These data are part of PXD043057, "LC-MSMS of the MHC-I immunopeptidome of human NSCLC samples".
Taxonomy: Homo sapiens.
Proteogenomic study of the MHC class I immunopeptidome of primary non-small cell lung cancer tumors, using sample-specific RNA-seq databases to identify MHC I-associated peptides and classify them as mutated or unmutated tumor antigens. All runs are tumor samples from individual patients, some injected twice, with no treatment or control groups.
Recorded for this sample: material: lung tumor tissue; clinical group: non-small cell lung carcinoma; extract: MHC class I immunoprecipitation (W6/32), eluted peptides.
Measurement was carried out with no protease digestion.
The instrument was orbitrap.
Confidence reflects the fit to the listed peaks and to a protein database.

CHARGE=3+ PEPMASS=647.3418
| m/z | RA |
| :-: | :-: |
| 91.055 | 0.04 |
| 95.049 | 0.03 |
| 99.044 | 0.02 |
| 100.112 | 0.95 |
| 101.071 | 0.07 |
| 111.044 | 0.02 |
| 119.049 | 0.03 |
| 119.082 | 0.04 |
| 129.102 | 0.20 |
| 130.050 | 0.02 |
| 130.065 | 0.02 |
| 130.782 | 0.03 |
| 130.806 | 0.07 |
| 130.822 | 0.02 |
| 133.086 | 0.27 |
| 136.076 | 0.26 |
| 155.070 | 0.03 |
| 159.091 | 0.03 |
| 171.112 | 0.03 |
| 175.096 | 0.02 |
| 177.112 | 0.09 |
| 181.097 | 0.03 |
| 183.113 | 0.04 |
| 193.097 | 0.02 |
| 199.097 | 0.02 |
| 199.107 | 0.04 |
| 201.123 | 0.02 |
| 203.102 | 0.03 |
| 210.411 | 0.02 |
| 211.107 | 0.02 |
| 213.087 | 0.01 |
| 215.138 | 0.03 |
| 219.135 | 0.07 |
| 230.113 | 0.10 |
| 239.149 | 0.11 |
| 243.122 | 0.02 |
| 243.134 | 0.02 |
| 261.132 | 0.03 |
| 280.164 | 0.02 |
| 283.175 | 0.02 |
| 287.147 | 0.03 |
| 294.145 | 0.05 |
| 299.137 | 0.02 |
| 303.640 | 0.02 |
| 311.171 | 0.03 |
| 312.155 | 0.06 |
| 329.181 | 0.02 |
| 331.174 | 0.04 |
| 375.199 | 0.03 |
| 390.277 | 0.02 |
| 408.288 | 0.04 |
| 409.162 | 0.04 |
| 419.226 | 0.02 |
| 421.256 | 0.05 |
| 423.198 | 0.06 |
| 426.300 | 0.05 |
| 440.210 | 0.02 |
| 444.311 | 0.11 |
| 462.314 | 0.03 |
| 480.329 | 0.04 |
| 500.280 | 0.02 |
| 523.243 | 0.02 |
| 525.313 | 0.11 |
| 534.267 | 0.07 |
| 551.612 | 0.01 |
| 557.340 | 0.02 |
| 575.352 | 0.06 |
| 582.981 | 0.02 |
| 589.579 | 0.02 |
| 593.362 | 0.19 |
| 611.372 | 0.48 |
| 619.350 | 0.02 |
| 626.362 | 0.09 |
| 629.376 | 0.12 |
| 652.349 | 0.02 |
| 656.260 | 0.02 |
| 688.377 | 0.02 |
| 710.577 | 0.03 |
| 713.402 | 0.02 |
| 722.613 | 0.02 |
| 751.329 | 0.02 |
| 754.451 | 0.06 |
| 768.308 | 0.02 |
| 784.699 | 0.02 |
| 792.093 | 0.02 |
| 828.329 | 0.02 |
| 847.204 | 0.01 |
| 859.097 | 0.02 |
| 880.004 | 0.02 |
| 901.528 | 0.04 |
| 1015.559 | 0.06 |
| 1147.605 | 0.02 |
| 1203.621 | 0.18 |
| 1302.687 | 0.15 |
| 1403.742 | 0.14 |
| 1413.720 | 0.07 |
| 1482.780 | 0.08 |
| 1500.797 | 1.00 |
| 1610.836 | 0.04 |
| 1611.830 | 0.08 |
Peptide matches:
- [Gln->pyro-Glu]-QVTQPTVGMNFKTPRGPV - near certain
Molecular formula: C86H138N24O25S | Calculated monoisotopic mass: 1938.9986 Da | Precursor error: +2.6 ppm | Explained intensity: 33% | From protein: Small ribosomal subunit protein eS17 (RPS17, P08708) | Protein's organism: Homo sapiens | Order not fixed by the main ion series: Q1-V2, G8-M9, P14-G16, P17-V18
Fragment annotation: immonium Q at 101.071, a2 at 183.113, b2-H2O at 193.097, b2 at 211.107, y2 at 215.138, b3-H2O at 294.145, internal VTQ-H2O at 311.171, b3 at 312.155, internal VTQ at 329.181, b4 at 440.210, y5 at 525.313, y6 at 626.362, y7 at 754.451, y8 at 901.528, y9 at 1015.559, y11 at 1203.621, y12 at 1302.687, y13 at 1403.742, y14-H2O at 1482.780, y14 at 1500.797, y15-H2O at 1610.836, y15-NH3 at 1611.830